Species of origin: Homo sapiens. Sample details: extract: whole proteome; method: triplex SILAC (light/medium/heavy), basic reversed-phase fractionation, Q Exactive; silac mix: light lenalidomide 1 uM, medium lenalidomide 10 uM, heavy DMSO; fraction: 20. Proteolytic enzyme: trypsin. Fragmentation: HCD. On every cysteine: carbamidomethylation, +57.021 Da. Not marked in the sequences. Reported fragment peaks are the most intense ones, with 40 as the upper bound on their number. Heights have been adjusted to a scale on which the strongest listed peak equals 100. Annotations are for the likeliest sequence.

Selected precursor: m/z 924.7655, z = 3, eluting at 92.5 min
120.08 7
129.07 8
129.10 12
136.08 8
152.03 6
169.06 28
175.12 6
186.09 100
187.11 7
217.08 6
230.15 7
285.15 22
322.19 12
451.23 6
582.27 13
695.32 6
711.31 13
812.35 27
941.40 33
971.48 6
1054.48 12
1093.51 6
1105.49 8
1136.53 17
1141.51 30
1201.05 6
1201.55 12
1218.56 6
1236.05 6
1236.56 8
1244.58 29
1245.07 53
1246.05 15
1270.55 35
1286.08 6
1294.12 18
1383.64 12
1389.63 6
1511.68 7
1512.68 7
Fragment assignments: 175.12 y1 +R; 322.19 y2 +F; 451.23 y3 +E; 582.27 y4 +M; 711.31 y5 +E; 812.35 y6 +T; 941.40 y7 +E; 1054.48 y8 +L; 1141.51 y9 +S; 1270.55 y10 +E; 1383.64 y11 +I; 1136.53 y19++; 1201.05 y20++ +E; 186.09 b2 +GQ; 285.15 b3 +V; 695.32 b13++; 1236.05 y21-NH3++; 169.06 b2-NH3; 187.11 int VS; 217.08 int SE; 230.15 int TK; 120.08 imm. F; 1201.55 y20++ iso1
Match: GQVSESEDSITKQIESLETEMEFR (very strong, 99%)
Mods: none
Chemical formula: C115H186N30O47S
Mass error: -2.2 ppm
Protein: Chromosome-associated kinesin KIF4A (KIF4A, O95239)
Position in protein: 807-830
Species: Homo sapiens
Precursor neutral mass: 2771.275 Da
Order not fixed by the main ion series: G1-Q2, S6-Q13